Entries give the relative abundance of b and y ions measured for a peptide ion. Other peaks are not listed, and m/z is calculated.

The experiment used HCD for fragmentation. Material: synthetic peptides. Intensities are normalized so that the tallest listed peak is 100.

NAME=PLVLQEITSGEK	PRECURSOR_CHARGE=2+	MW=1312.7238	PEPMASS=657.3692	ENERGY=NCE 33
#mass/charge  intensity  Annotation
147.113  5  y1
211.144  100  b2
276.155  1  y2
310.213  48  b3
333.177  6  y3
420.209  14  y4
423.297  8  b4
446.225  1  y8++
502.767  1  y9++
521.257  22  y5
551.355  3  b5
634.341  12  y6
680.398  4  b6
763.383  21  y7
793.482  1  b7
891.442  26  y8
894.529  1  b8
1004.526  45  y9
1103.594  36  y10
1216.678  9  y11
$$$$

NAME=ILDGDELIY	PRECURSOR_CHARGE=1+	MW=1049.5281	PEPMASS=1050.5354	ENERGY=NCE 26
#mass/charge  intensity  Annotation
227.175  5  b2
295.165  1  y2
342.202  2  b3
399.224  1  b4
514.251  11  b5
537.292  1  y4
643.293  85  b6
709.340  1  y6
756.377  100  b7
869.461  38  b8
937.451  1  y8
$$$$

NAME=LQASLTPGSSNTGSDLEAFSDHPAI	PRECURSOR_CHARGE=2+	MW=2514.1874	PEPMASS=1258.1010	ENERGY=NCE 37
#mass/charge  intensity  Annotation
203.139  6  y2
242.150  100  b2
300.192  42  y3
313.187  35  b3
400.219  15  b4
437.251  18  y4
552.278  7  y5
614.351  3  b6
639.310  21  y6
786.378  14  y7
857.415  22  y8
951.429  6  y19++
986.458  11  y9
1099.542  15  y10
1214.569  7  y11
1301.633  8  b14
1358.622  12  y13
1459.670  6  y14
1573.713  4  y15
1747.777  4  y17
1901.851  9  y19
$$$$

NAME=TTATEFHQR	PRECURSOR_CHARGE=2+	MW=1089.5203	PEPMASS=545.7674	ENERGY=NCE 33
#mass/charge  intensity  Annotation
175.119  17  y1
203.103  28  b2
274.140  7  b3
303.178  15  y2
358.677  7  y5++
409.201  27  y6++
440.236  27  y3
444.720  31  y7++
495.244  11  y8++
587.305  43  y4
716.347  39  y5
817.395  71  y6
888.432  100  y7
$$$$

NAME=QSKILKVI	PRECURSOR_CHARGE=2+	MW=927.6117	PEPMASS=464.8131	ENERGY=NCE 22
#mass/charge  intensity  Annotation
132.102  100  y1
216.098  11  b2
231.170  76  y2
359.265  16  y3
399.266  68  b7++
400.784  10  y7++
457.277  10  b4
472.349  13  y4
585.433  14  y5
698.456  38  b6
713.528  17  y6
800.560  7  y7
$$$$

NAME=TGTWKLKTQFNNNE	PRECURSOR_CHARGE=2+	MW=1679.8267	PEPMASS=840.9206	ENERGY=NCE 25
#mass/charge  intensity  Annotation
148.060  11  y1
159.076  11  b2
260.124  31  b3
262.103  33  y2
376.146  34  y3
446.203  35  b4
490.189  35  y4
574.298  42  b5
596.330  14  b10++
618.323  12  y10++
637.258  36  y5
653.351  21  b11++
687.382  100  b6
710.373  84  b12++
711.362  40  y11++
761.886  32  y12++
765.316  21  y6
767.394  99  b13++
790.397  19  y13++
866.364  43  y7
916.525  22  b8
994.459  67  y8
1044.584  50  b9
1107.543  77  y9
1191.652  39  b10
1235.638  32  y10
1305.695  34  b11
1419.738  12  b12
1421.717  11  y11
$$$$